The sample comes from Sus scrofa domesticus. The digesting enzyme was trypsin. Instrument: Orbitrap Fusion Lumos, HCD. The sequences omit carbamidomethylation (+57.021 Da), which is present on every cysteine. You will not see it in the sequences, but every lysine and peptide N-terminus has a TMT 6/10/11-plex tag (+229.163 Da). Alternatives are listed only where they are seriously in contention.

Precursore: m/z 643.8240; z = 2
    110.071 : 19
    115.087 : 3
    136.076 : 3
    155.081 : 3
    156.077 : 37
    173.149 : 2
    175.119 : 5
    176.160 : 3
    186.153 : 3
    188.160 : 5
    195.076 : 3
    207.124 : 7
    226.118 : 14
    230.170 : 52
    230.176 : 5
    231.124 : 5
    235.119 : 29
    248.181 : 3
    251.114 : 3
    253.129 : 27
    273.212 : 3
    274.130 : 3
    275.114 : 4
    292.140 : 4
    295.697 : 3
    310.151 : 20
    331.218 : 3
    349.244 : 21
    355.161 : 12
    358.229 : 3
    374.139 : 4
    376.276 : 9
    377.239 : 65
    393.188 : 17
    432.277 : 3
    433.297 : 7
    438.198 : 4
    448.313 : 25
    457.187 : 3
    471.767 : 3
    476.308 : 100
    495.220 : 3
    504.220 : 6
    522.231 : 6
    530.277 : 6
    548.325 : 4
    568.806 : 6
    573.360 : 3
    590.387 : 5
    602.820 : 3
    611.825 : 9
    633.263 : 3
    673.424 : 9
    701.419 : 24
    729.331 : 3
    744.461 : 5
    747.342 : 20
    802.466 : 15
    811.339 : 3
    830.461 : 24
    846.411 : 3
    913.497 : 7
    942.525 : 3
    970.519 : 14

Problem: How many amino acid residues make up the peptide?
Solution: 9 residues long.

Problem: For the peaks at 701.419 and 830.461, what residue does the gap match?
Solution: Gap: 129.042 | Match: glutamate (E) | Residue mass: 129.043

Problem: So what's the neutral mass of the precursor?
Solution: M = (m/z − 1.00728) × 2 = 1285.633 Da.

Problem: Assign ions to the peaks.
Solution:
110.071	imm. H
155.081	int GP
156.077	y1
226.118	int PQ
230.170	whole tag
235.119	y2-H2O
253.129	y2
292.140	y3-H2O
310.151	y3
349.244	a1
355.161	int PQE
377.239	b1
393.188	y4-CH4SO
448.313	a2
457.187	y4
476.308	b2
522.231	y5-CH4SO
573.360	b3
611.825	prec-CH4SO²⁺
673.424	a4
701.419	b4
747.342	y7-CH4SO
802.466	a5
811.339	y7
830.461	b5
846.411	y8-CH4SO
913.497	b6-CH4SO
970.519	b7-CH4SO

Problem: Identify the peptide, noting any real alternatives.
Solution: FVPQEM[Oxidation]GPH (prob. 99%)

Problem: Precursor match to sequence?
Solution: Referenced to the computed m/z of 643.8237, the error is +0.5 ppm.